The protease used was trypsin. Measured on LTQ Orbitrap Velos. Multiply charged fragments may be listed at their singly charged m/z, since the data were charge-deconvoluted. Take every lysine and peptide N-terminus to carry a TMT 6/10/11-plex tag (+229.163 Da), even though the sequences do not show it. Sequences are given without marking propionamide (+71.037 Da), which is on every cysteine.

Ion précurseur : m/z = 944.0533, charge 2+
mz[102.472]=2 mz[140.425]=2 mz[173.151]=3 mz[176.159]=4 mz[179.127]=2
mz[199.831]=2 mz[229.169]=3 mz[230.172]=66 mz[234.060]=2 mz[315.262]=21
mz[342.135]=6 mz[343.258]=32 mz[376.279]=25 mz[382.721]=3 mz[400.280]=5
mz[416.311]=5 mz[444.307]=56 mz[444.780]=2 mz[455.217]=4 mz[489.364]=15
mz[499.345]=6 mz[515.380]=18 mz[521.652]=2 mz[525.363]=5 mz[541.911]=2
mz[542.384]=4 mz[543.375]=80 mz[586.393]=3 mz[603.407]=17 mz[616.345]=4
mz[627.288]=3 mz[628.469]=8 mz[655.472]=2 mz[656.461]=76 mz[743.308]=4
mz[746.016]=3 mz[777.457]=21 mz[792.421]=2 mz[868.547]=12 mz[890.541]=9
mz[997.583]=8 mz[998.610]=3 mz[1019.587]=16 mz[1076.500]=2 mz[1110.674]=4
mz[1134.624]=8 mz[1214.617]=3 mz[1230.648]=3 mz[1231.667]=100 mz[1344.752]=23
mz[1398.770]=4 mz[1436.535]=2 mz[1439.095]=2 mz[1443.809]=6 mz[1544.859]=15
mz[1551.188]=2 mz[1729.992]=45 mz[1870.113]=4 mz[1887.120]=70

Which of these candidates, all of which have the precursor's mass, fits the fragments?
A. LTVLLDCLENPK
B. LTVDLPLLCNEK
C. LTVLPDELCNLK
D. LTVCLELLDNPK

LTVLPDELCNLK, choice C. b and y ions matched: 9 for A, 9 for B, 18 for C and 7 for D.

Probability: 99%
Assigned peaks:
230.172	cleaved tag
315.262	a1
342.135	int PDE
343.258	b1
376.279	y1
416.311	a2
444.307	b2
455.217	int LPDE
489.364	y2
515.380	a3
525.363	b3-H2O
543.375	b3
603.407	y3
628.469	a4
656.461	b4
743.308	int PDELCN
777.457	y4
868.547	b6
890.541	y5
997.583	b7
1019.587	y6
1110.674	b8
1231.667	y8
1344.752	y9
1398.770	b10
1443.809	y10
1544.859	y11
1887.120	p